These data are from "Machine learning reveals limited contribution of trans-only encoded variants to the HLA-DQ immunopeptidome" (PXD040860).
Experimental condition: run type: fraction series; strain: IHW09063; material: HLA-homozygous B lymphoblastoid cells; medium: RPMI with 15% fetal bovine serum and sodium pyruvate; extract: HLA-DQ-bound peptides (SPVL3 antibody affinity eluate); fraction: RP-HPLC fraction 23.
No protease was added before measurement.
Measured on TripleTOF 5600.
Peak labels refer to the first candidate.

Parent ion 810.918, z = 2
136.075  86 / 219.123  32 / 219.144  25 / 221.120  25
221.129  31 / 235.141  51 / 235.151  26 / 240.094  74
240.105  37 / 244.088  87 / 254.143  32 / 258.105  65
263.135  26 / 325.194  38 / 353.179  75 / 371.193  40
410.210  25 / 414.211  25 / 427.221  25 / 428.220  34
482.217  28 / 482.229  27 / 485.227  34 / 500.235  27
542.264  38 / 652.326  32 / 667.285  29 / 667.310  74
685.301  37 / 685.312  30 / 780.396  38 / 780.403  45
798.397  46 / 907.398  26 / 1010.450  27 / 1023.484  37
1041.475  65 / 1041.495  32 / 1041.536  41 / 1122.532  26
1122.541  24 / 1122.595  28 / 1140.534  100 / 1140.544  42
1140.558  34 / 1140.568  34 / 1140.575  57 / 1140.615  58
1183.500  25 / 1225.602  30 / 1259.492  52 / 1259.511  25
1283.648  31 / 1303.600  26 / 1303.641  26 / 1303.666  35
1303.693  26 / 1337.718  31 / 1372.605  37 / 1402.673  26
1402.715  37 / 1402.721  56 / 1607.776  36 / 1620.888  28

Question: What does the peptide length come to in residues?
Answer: Residues: 14.

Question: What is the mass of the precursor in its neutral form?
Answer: Neutral mass: 1619.821 Da; formula: (m/z − 1.00728) × 2.

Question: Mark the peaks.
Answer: immonium Y at 136.075 | b3-H2O at 353.179 | b6-H2O at 667.310 | b2-H2O at 240.094 | b2 at 258.105 | b9 at 1041.475 | b7 at 798.397 | b3 at 371.193 | b7-H2O at 780.396 | b9-H2O at 1023.484 | b10 at 1140.558 | b6 at 685.312 | b4 at 500.235 | b4-H2O at 482.229 | b12 at 1402.673 | b11 at 1303.600 | QGIQ internal at 427.221 | b10-H2O at 1122.541

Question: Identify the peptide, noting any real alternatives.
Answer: EQLEQGIQDVYVLS
Reliability: confident

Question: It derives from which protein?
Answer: Major vault protein (MVP, Q14764), residues 314 to 327.

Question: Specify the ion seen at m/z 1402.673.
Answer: That peak, m/z 1402.673, is b12: the first 12 residues (EQLEQGIQDVYV), charge 1+.

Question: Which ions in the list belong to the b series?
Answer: b2, b3, b4, b6, b7, b9, b10, b11 and b12.